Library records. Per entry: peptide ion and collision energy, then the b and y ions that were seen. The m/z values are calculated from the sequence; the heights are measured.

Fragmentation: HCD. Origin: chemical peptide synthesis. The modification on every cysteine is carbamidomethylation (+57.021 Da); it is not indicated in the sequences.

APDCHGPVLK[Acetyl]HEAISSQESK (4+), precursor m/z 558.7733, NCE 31
147.113 14 y_1
169.097 13 b_2
234.145 39 y_2
291.110 2 b_5^2+
319.621 2 b_6^2+
363.187 7 y_3
389.701 1 y_7^2+
418.873 6 b_11^3+
429.218 9 y_11^3+
461.887 62 b_12^3+
474.224 2 b_9^2+
485.566 11 b_13^3+
491.246 6 y_4
523.261 3 b_14^3+
532.286 10 y_14^3+
551.293 9 y_15^3+
552.272 3 b_15^3+
558.270 25 y_10^2+
578.278 33 y_5
581.214 5 b_5
596.979 10 y_16^3+
627.806 5 b_11^2+
638.235 6 b_6
643.323 21 y_11^2+
650.323 33 y_17^3+
665.310 88 y_6
688.665 82 y_18^3+
692.327 52 b_12^2+
699.865 24 y_12^2+
721.016 100 y_19^3+
727.846 21 b_13^2+
749.399 22 y_13^2+
778.394 45 y_7
784.388 8 b_14^2+
797.925 24 y_14^2+
826.436 35 y_15^2+
849.431 51 y_8
894.966 11 y_16^2+
978.474 28 y_9
1115.533 16 y_10
1117.546 5 b_10

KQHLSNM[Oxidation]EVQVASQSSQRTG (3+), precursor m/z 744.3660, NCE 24
333.188 9 y_3
425.704 6 y_8^2+
428.211 3 b_7^2+
461.223 9 y_9^2+
492.732 21 b_8^2+
507.304 6 b_4
510.757 9 y_10^2+
542.266 48 b_9^2+
548.279 18 y_5
574.786 12 y_11^2+
606.296 91 b_10^2+
624.321 6 y_12^2+
635.311 36 y_6
655.830 100 b_11^2+
691.348 79 b_12^2+
734.864 27 b_13^2+
763.369 18 y_7
798.894 21 b_14^2+
842.410 18 b_15^2+
850.401 58 y_8
885.926 3 b_16^2+
921.438 55 y_9
949.955 6 b_17^2+
1020.507 24 y_10
1083.525 12 b_9
1148.565 18 y_11
1211.584 6 b_10

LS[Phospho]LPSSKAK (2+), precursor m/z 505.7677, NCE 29
147.113 3 y_1
218.150 3 y_2
281.090 3 b_2
309.184 36 y_6^2+
346.245 1 y_3
365.727 4 y_7^2+
433.277 3 y_4
520.309 7 y_5
617.362 100 y_6
730.446 7 y_7

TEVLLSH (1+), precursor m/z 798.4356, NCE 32
156.077 54 y_1
231.098 56 b_2
243.109 80 y_2
330.166 100 b_3
356.193 36 y_3
443.250 43 b_4
469.277 24 y_4
556.334 5 b_5
568.345 10 y_5
643.366 3 b_6

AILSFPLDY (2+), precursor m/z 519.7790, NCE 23
182.081 100 y_1
185.128 21 b_2
297.108 59 y_2
298.213 16 b_3
385.245 14 b_4
507.245 78 y_4
532.313 16 b_5
629.366 7 b_6
654.313 16 y_5
741.345 5 y_6
742.450 9 b_7
854.429 12 y_7
857.477 22 b_8

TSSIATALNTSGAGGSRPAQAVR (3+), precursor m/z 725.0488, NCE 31
175.119 7 y_1
189.087 7 b_2
276.119 8 b_3
389.203 3 b_4
460.240 3 b_5
499.778 1 y_10^2+
535.297 1 y_11^2+
563.807 3 y_12^2+
607.323 9 y_13^2+
641.373 4 y_6
657.847 11 y_14^2+
714.869 43 y_15^2+
771.411 60 y_16^2+
806.929 52 y_17^2+
857.453 93 y_18^2+
892.972 100 y_19^2+
941.528 2 y_9
949.514 14 y_20^2+
993.030 19 y_21^2+
1036.546 3 y_22^2+

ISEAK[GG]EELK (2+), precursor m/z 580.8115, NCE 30
147.113 17 y_1
201.123 25 b_2
260.197 14 y_2
330.166 6 b_3
389.239 7 y_3
401.203 3 b_4
416.232 7 y_6^2+
480.753 5 y_7^2+
518.282 15 y_4
524.269 35 y_8^2+
643.341 4 b_5
760.420 24 y_5
831.457 47 y_6
901.426 9 b_7
960.500 57 y_7
1014.510 6 b_8
1047.532 100 y_8